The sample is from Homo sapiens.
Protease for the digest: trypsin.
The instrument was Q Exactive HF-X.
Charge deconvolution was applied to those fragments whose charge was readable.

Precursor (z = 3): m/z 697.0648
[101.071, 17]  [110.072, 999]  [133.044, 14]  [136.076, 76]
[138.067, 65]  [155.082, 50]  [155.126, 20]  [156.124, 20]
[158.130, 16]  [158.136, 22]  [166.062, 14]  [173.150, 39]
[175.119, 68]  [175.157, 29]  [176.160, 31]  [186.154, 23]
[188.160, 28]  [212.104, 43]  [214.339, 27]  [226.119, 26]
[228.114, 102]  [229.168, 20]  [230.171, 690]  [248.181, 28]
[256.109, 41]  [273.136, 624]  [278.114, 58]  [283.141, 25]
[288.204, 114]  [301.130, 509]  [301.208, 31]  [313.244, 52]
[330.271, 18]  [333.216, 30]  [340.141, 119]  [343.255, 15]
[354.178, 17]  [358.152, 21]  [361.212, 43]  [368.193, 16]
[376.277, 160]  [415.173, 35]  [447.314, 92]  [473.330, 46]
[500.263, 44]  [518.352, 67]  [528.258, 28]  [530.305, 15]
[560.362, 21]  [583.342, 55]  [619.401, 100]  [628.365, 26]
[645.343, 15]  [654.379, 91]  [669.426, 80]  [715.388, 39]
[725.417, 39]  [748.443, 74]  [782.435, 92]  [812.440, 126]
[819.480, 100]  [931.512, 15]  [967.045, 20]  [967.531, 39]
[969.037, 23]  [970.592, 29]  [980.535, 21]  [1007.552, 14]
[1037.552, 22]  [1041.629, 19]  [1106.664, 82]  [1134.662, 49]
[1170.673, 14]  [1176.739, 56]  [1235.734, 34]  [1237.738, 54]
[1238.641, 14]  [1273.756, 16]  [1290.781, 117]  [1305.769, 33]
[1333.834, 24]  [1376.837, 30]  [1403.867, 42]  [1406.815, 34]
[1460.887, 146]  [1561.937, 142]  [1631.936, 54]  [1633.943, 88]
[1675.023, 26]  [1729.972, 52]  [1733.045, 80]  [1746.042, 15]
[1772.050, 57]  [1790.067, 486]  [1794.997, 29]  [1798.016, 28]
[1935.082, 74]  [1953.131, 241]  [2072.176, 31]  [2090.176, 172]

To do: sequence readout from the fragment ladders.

A precursor at m/z 697.0648 with charge 3+ means a neutral mass of 2088.173 Da.

In the y series, reading runs from the C-terminus and begins at water plus a proton (19.018):
y1 376.277: +357.259 = K(+229.16)
y2 447.314: +71.037 = A
y3 518.352: +71.038 = A
y4 619.401: +101.049 = T
y5 748.443: +129.042 = E
y6 819.480: +71.037 = A
y7 1176.739: +357.259 = K(+229.16)
y8 1290.781: +114.042 = N
y9 1403.867: +113.086 = L/I
y10 1460.887: +57.020 = G
y11 1561.937: +101.050 = T
y12 1675.023: +113.086 = L/I
From the last y ion to the whole peptide (MH+): 414.16 = a gap that this step does not resolve

The b series goes from the N-terminus, and its starting value is a proton (1.007):
b2 301.130: +300.123 = a gap that fits H + Y, or N + W (order open)
b3 358.152: +57.022 = G
b4 415.173: +57.021 = G
b5 528.258: +113.085 = L/I

The steps fix [gap 300.123]GGLTGLNK[TMT6plex]AETAAK[TMT6plex], where a mass stands for residues that they leave open. Each L may be isoleucine.

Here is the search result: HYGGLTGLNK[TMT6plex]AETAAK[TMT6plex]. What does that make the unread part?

HY accounts for the 300.123 gap (calc. 300.122).
The peptide's calculated mass is 2088.173 Da.

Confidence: very high, 99%
Marked peaks: [(110.07, "H immonium"), (136.08, "Y immonium"), (230.17, "intact tag"), (273.14, "a2"), (278.11, "int(YGG)"), (301.13, "b2"), (340.14, "b3-H2O"), (358.15, "b3"), (376.28, "y1"), (415.17, "b4"), (447.31, "y2"), (500.26, "a5"), (518.35, "y3"), (528.26, "b5"), (619.40, "y4"), (748.44, "y5"), (819.48, "y6"), (1176.74, "y7"), (1273.76, "y8-NH3"), (1290.78, "y8"), (1403.87, "y9"), (1460.89, "y10"), (1561.94, "y11"), (1675.02, "y12"), (1772.05, "y14-NH3")]